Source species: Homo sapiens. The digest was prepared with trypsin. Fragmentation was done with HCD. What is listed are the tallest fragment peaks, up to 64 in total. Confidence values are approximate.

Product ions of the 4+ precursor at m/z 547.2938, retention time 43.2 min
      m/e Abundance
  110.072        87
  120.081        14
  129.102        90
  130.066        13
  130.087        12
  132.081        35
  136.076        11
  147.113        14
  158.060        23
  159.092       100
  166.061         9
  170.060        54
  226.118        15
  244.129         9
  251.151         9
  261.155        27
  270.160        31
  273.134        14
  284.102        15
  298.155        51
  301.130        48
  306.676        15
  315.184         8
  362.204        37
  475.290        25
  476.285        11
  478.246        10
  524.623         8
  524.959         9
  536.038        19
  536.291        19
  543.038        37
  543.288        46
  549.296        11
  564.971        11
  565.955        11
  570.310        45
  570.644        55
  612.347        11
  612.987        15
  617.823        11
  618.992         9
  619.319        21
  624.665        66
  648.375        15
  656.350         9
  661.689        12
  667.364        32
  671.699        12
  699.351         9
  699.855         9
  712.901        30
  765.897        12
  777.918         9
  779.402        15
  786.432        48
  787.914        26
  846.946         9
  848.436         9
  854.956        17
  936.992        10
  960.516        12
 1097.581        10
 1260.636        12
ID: WKYHFEVVRDTLHLTNK
Confidence in the match: 0.99
Other contenders: nothing close
Mods: none; Monoisotopic mass: 2185.1433 Da; Error: +1.3 ppm; Source protein: Beta-1,3-galactosyl-O-glycosyl-glycoprotein beta-1,6-N-acetylglucosaminyltransferase 3 (GCNT3, O95395); Species: Homo sapiens; Measured neutral mass: 2185.146 Da; Order taken from the database: V7-L12
Matched peaks: [(110.072, "imm. H"), (120.081, "imm. F"), (129.102, "y1-H2O"), (130.087, "y1-NH3"), (136.076, "imm. Y"), (147.113, "y1"), (159.092, "imm. W"), (244.129, "y2-NH3"), (251.151, "internal LH"), (261.155, "y2"), (273.134, "internal YH-CO"), (298.155, "b2-NH3"), (301.130, "internal YH"), (306.676, "y5++"), (315.184, "b2"), (362.204, "y3"), (475.290, "y4"), (478.246, "b3"), (524.623, "y13+++"), (524.959, "y13+++ isotope"), (543.038, "prec-NH3++++"), (543.288, "prec-NH3++++ isotope"), (570.310, "y14+++"), (570.644, "y14+++ isotope"), (612.347, "y5"), (624.665, "y15+++"), (648.375, "y11++"), (667.364, "y16+++"), (712.901, "y12++"), (777.918, "y13-NH3++"), (779.402, "b12-NH3++"), (786.432, "y13++"), (787.914, "b12++"), (854.956, "y14++")]